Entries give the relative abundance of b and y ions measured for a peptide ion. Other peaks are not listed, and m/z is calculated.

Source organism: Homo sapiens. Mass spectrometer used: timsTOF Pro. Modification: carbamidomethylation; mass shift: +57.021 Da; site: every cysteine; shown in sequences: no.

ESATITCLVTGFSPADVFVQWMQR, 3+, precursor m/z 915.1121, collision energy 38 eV
1) (497.75,100) <y7²⁺>
2) (603.30,25) <b6>
3) (620.30,81) <y4>
4) (688.84,74) <y11²⁺>
5) (748.36,59) <y5>
6) (847.42,55) <y6>
7) (876.41,43) <b8>
8) (975.48,28) <b9>
9) (994.49,41) <y7>
10) (1093.56,57) <y8>
11) (1121.54,57) <y19²⁺>
12) (1280.62,13) <b12>
13) (1376.68,54) <y11>

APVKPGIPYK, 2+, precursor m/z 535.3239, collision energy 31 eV
1) (310.18,33) <y2>
2) (396.26,54) <b4>
3) (407.23,100) <y3>
4) (493.31,32) <b5>
5) (520.31,31) <y4>
6) (550.33,25) <b6>
7) (577.33,28) <y5>
8) (663.42,26) <b7>
9) (674.39,59) <y6>
10) (802.48,25) <y7>
11) (901.55,17) <y8>
12) (923.53,14) <b9>

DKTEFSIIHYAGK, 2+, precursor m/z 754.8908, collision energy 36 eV
1) (244.13,61) <b2>
2) (275.17,37) <y3>
3) (345.18,40) <b3>
4) (438.23,34) <y4>
5) (474.22,47) <b4>
6) (575.29,69) <y5>
7) (621.29,47) <b5>
8) (688.38,100) <y6>
9) (708.32,40) <b6>
10) (801.46,41) <y7>
11) (821.40,65) <b7>
12) (888.49,65) <y8>
13) (934.49,83) <b8>
14) (1035.56,28) <y9>
15) (1071.55,48) <b9>
16) (1164.60,30) <y10>
17) (1234.61,34) <b10>
18) (1265.65,27) <y11>

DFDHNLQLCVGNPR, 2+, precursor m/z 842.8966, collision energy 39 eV
1) (515.19,100) <b4>
2) (542.30,60) <y5>
3) (629.23,59) <b5>
4) (702.34,34) <y6>
5) (742.32,56) <b6>
6) (815.42,41) <y7>
7) (870.37,47) <b7>
8) (943.48,47) <y8>
9) (983.46,66) <b8>
10) (1056.56,45) <y9>
11) (1170.60,34) <y10>
12) (1307.66,31) <y11>

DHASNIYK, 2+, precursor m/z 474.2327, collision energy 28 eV
1) (253.09,61) <b2>
2) (310.18,18) <y2>
3) (324.13,29) <b3>
4) (411.16,20) <b4>
5) (423.26,18) <y3>
6) (525.21,26) <b5>
7) (624.34,32) <y5>
8) (638.29,100) <b6>
9) (695.37,91) <y6>
10) (801.35,26) <b7>
11) (832.43,44) <y7>

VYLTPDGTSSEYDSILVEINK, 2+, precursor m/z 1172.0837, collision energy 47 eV
1) (374.24,88) <y3>
2) (477.27,79) <b4>
3) (503.28,74) <y4>
4) (602.35,90) <y5>
5) (715.43,62) <y6>
6) (847.42,37) <b8>
7) (915.55,80) <y8>
8) (934.45,67) <b9>
9) (1150.53,100) <b11>
10) (1428.62,57) <b13>

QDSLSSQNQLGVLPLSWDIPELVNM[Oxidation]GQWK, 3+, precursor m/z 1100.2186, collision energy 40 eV
1) (609.30,57) <y10²⁺>
2) (618.27,53) <b6>
3) (665.31,36) <y5>
4) (665.84,80) <y11²⁺>
5) (746.33,78) <b7>
6) (779.35,48) <y6>
7) (860.37,56) <b8>
8) (878.42,27) <y7>
9) (964.98,100) <y16²⁺>
10) (988.43,27) <b9>
11) (1021.52,96) <y17²⁺>
12) (1099.57,71) <y19²⁺>
13) (1101.52,33) <b10>
14) (1156.11,48) <y20²⁺>
15) (1158.54,32) <b11>
16) (1217.60,59) <y10>
17) (1257.61,68) <b12>
18) (1370.69,65) <b13>

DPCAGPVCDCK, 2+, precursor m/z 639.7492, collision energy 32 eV
1) (307.14,58) <y2>
2) (373.12,61) <b3>
3) (422.17,71) <y3>
4) (444.15,65) <b4>
5) (501.18,48) <b5>
6) (582.20,100) <y4>
7) (778.32,42) <y6>
8) (835.34,67) <y7>
9) (857.33,35) <b8>
10) (906.38,86) <y8>
11) (1066.41,56) <y9>

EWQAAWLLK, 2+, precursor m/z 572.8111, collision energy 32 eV
1) (260.20,39) <y2>
2) (559.36,52) <y4>
3) (630.40,35) <y5>
4) (701.43,68) <y6>
5) (829.49,100) <y7>

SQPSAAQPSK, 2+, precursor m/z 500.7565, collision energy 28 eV
1) (331.20,40) <y3>
2) (459.26,30) <y4>
3) (530.29,16) <y5>
4) (601.33,38) <y6>
5) (688.36,20) <y7>
6) (767.37,15) <b8>
7) (785.42,100) <y8>

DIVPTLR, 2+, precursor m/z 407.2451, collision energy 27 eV
1) (288.20,43) <y2>
2) (328.19,51) <b3>
3) (389.25,42) <y3>
4) (486.30,100) <y4>
5) (585.37,79) <y5>
6) (698.46,33) <y6>

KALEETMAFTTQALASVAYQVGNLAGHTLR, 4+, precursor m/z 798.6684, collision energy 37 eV
1) (442.27,48) <b4>
2) (561.78,100) <b10²⁺>
3) (583.33,84) <y5>
4) (654.37,34) <y6>
5) (672.36,54) <b6>
6) (700.38,63) <y13²⁺>
7) (711.85,72) <b13²⁺>
8) (749.91,62) <y14²⁺>
9) (767.45,57) <y7>
10) (793.43,41) <y15²⁺>
11) (803.40,37) <b7>
12) (828.94,14) <y16²⁺>
13) (874.43,23) <b8>
14) (881.50,27) <y8>
15) (921.01,67) <y18²⁺>
16) (938.52,35) <y9>
17) (985.03,77) <y19²⁺>
18) (1021.50,35) <b9>
19) (1037.59,54) <y10>
20) (1122.55,38) <b10>
21) (1328.71,43) <y12>
22) (1399.74,26) <y13>

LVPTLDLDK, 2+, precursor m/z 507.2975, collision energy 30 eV
1) (375.22,20) <y3>
2) (490.25,52) <y4>
3) (603.33,23) <y5>
4) (704.38,23) <y6>
5) (801.44,100) <y7>

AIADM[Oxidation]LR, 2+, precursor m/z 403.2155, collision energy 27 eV
1) (435.24,100) <y3>
2) (518.23,84) <b5>
3) (550.27,55) <y4>
4) (621.30,59) <y5>
5) (631.31,72) <b6>
6) (734.39,59) <y6>